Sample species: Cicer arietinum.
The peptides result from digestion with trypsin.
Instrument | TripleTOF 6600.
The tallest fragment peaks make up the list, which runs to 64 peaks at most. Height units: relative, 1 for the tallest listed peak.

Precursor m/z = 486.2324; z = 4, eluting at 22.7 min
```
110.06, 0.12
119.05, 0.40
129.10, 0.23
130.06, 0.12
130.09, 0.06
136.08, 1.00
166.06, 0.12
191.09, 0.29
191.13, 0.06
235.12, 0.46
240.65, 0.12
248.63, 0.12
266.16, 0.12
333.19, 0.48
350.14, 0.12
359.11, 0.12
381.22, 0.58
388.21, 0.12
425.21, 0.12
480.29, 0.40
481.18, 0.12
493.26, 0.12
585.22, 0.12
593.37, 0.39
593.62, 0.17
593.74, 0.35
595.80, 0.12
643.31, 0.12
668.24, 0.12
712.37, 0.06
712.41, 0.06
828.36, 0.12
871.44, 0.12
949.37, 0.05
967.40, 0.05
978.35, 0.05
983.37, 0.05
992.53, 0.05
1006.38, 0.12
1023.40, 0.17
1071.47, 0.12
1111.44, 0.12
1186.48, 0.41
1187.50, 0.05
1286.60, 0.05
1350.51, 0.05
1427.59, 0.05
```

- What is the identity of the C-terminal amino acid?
  Residue: lysine (K).

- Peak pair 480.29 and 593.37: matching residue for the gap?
  The difference is 113.08, which corresponds to leucine or isoleucine (L/I), residue mass 113.08.

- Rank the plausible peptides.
  - YGQLGHGDNEDYLVPHK (99%)

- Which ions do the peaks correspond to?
  129.10 -> y1-18 | 136.08 -> imm(Y) | 240.65 -> y4^2 | 381.22 -> y3 | 480.29 -> y4 | 585.22 -> b11-17^2 | 593.37 -> y5 | 593.62 -> y16^3 | 593.74 -> b11^2 | 828.36 -> b8 | 1071.47 -> b10 | 1186.48 -> b11 | 1286.60 -> y11

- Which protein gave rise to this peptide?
  Ultraviolet-B receptor UVR8 isoform X1 (LOC101497965, A0A1S2YCU7), residues 254 to 270.